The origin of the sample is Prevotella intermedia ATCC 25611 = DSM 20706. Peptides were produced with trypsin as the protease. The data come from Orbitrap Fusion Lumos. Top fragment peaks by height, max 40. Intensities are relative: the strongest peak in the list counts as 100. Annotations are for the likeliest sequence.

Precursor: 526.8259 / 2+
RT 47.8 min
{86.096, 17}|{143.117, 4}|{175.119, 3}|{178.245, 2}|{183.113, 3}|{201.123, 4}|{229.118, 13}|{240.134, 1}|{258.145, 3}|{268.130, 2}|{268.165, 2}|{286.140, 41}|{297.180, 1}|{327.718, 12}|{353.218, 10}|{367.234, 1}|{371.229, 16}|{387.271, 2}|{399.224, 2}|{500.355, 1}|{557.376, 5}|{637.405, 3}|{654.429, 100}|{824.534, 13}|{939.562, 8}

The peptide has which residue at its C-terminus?
R, that is, arginine.

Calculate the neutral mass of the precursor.
1051.637 Da = 2 × (m/z − 1.00728).

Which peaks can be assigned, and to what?
86.10,immonium L/I
175.12,y1
201.12,a2
229.12,b2
258.15,a3
268.13,b3-H2O
268.17,internal GLP
286.14,b3
327.72,y6++
367.23,internal PGLV
371.23,a4
387.27,y3
399.22,b4
500.36,y4
557.38,y5
637.41,y6-NH3
654.43,y6
824.53,y8
939.56,y9

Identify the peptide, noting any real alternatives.
LDGLPGLVLR, confident

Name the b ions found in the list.
b2, b3 and b4.

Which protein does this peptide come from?
GLPGLI family protein (CUC04_09965, A0A2G9ID29), residues 183 to 192; number of other genes with the same peptide: 11.

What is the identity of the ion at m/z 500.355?
mz=500.355; ion=y4; description=the last 4 residues (LVLR), charge 1+